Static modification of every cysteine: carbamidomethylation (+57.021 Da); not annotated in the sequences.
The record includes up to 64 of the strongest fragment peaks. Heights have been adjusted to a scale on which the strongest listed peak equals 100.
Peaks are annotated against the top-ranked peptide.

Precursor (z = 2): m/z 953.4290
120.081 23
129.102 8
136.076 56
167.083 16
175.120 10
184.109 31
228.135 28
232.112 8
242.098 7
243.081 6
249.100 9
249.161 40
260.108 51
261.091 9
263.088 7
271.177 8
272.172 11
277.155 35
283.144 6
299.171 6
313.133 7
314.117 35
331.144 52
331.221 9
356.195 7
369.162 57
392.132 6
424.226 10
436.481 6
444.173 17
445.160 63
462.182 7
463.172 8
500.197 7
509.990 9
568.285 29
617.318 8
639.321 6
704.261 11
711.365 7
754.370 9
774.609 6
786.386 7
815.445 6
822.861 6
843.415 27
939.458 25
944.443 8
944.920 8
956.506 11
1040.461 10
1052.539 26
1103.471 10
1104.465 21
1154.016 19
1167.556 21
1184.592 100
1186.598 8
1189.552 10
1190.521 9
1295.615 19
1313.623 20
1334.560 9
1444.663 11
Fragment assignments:
* 568.285 = y5
* 639.321 = y6 +A
* 786.386 = y7 +F
* 843.415 = y8 +G
* 956.506 = y9 +I
* 1184.592 = y11 +PM
* 1313.623 = y12 +E
* 1444.663 = y13 +M
* 260.108 = b2 +QM
* 331.144 = b3 +A
* 462.182 = b4 +M
* 228.135 = y2-H2O
* 356.195 = y3-H2O
* 939.458 = y9-NH3
* 1167.556 = y11-NH3
* 1295.615 = y12-H2O
* 242.098 = b2-H2O
* 243.081 = b2-NH3
* 313.133 = b3-H2O
* 314.117 = b3-NH3
* 444.173 = b4-H2O
* 445.160 = b4-NH3
* 704.261 = b6-H2O
* 232.112 = a2
* 944.920 = p-NH3++
* 261.091 = internal ME
* 263.088 = internal MM
* 299.171 = internal GQI
* 392.132 = internal MME
* 463.172 = internal AMME
* 120.081 = F immonium
Peptide candidates:
  QMAMMEPMIGFAHGQIN	99%
Elemental formula: C81H128N22O23S4
Precursor mass error: +1.5 ppm
Matched intensity: 56%
Protein's organism: Homo sapiens
Neutral mass: 1904.843 Da
Order not shown by the fragments: Q1-M2, P7-M8, H13-N17

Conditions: Taxonomy: Homo sapiens. Method used for fragmentation: HCD.